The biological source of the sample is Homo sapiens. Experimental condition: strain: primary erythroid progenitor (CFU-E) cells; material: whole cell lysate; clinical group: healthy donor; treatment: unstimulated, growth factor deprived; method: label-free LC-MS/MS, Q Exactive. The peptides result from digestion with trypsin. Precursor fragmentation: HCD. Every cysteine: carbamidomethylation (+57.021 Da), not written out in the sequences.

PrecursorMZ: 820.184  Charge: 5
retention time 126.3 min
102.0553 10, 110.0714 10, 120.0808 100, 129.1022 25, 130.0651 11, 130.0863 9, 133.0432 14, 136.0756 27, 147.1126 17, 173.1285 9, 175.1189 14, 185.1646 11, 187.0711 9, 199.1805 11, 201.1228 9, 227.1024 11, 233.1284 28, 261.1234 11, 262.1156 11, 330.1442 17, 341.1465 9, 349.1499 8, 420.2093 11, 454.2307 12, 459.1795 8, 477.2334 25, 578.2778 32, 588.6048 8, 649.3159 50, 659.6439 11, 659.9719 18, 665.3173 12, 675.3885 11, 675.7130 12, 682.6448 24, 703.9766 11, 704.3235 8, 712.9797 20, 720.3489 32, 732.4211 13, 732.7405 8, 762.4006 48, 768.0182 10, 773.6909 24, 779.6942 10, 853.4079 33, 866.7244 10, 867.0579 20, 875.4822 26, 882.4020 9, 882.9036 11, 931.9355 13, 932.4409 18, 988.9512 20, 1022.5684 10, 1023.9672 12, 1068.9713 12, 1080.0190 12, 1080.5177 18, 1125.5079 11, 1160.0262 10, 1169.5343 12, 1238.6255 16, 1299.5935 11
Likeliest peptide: SNNTSKPSHSVDAHTAEVNCLSFNPYSEFILATGSADK with an M+1 precursor
Reliability: 65%
Other contenders: SNNTSKPSHSVDAHTAEVNCLSFN[Deamidated]PYSEFILATGSADK (confidence 25%)
The extra dalton could be deamidation or an isotope peak.
From protein: Histone-binding protein RBBP4 (RBBP4, Q09028) | Residues: 259-296 | Organism: Homo sapiens | Neutral mass: 4095.884 Da (M+1 peak)
Fragment assignments, taking the likeliest candidate:
102.0553 10 <E immonium>, 110.0714 10 <H immonium>, 120.0808 100 <F immonium>, 129.1022 25 <y1-H2O>, 130.0651 11 <n/a>, 130.0863 9 <y1-NH3>, 133.0432 14 <C(cam) immonium>, 136.0756 27 <Y immonium>, 147.1126 17 <y1>, 173.1285 9 <int(LS-CO)>, 175.1189 14 <n/a>, 185.1646 11 <n/a>, 187.0711 9 <int(DA)>, 199.1805 11 <n/a>, 201.1228 9 <int(LS)>, 227.1024 11 <n/a>, 233.1284 28 <int(PY-CO)>, 261.1234 11 <int(PY)>, 262.1156 11 <n/a>, 330.1442 17 <n/a>, 341.1465 9 <n/a>, 349.1499 8 <int(SFN)>, 420.2093 11 <y4>, 454.2307 12 <n/a>, 459.1795 8 <n/a>, 477.2334 25 <y5>, 578.2778 32 <y6>, 588.6048 8 <b17+++>, 649.3159 50 <y7>, 659.6439 11 <b19+++>, 659.9719 18 <n/a>, 665.3173 12 <n/a>, 675.3885 11 <n/a>, 675.7130 12 <n/a>, 682.6448 24 <n/a>, 703.9766 11 <n/a>, 704.3235 8 <n/a>, 712.9797 20 <b20+++>, 720.3489 32 <n/a>, 732.4211 13 <n/a>, 732.7405 8 <n/a>, 762.4006 48 <y8>, 768.0182 10 <n/a>, 773.6909 24 <n/a>, 779.6942 10 <b22+++>, 853.4079 33 <n/a>, 866.7244 10 <b24+++>, 867.0579 20 <b24+++ iso1>, 875.4822 26 <y9>, 882.4020 9 <b17++>, 882.9036 11 <b17++ iso1>, 931.9355 13 <b18++>, 932.4409 18 <b18++ iso1>, 988.9512 20 <b19++>, 1022.5684 10 <n/a>, 1023.9672 12 <n/a>, 1068.9713 12 <b20++>, 1080.0190 12 <n/a>, 1080.5177 18 <n/a>, 1125.5079 11 <b21++>, 1160.0262 10 <b22-H2O++>, 1169.5343 12 <n/a>, 1238.6255 16 <y12>, 1299.5935 11 <b24++>